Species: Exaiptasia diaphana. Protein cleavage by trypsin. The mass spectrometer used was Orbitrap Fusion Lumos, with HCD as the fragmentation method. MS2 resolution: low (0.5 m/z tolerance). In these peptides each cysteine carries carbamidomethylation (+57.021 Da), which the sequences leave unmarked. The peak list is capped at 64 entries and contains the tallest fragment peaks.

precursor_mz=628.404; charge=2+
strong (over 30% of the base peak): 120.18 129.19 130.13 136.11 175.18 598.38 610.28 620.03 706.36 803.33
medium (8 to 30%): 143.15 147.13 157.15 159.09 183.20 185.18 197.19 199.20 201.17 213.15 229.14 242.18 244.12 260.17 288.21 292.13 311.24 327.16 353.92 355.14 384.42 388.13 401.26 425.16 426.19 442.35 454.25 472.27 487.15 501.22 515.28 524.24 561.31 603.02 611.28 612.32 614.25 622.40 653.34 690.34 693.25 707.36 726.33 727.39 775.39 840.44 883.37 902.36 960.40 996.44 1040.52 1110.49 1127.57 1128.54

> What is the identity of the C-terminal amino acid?
Lysine, i.e. K.

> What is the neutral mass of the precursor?
That works out to 1254.793 Da: (m/z − 1.00728) × 2.

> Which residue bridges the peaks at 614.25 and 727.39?
Gap 113.14: leucine or isoleucine (L/I), residue mass 113.08.

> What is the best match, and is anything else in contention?
KSAELLLQLLK (firm)

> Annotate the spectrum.
147.13 → y1
260.17 → y2
501.22 → y4
614.25 → y5
727.39 → y6
840.44 → y7
1040.52 → y9
1127.57 → y10
883.37 → b8
996.44 → b9
129.19 → y1-18
242.18 → y2-18
388.13 → a4
1128.54 → y10 isotope